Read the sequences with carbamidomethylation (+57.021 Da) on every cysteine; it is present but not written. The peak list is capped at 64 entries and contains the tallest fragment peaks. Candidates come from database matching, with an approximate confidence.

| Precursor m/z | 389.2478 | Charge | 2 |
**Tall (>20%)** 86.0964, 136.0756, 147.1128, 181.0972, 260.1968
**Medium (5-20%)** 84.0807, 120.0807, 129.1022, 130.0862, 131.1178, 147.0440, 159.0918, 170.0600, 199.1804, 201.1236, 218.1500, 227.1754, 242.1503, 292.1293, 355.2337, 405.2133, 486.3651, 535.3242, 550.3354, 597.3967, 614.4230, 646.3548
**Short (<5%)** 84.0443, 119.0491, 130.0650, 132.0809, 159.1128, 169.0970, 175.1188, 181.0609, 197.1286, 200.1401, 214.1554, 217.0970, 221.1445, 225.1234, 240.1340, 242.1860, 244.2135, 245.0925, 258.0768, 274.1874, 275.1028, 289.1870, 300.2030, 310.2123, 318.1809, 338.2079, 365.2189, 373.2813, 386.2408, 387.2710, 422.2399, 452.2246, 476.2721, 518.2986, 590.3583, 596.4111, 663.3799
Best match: FGSIIIK
Certainty: more likely than not, 80%
Measured neutral mass: 776.481 Da
Peak assignments:
86.0964,imm. L/I
147.1128,y_1
260.1968,y_2
129.1022,y_1-18
486.3651,y_4
130.0862,y_1-17
84.0807,imm. K-17
292.1293,b_3
120.0807,imm. F
405.2133,b_4
373.2813,y_3
242.1860,y_2-18
518.2986,b_5

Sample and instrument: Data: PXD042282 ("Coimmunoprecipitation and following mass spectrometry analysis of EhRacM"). The material is from Entamoeba histolytica HM-1:IMSS. Recorded for this sample: strain: HM-1:IMSS; material: trophozoites; genotype: empty vector (pEhEx-HA mock); treatment: DSP crosslinking; medium: BIS medium; extract: anti-HA co-immunoprecipitation eluate. Protease used: trypsin. Spectra were acquired on Orbitrap Fusion Lumos.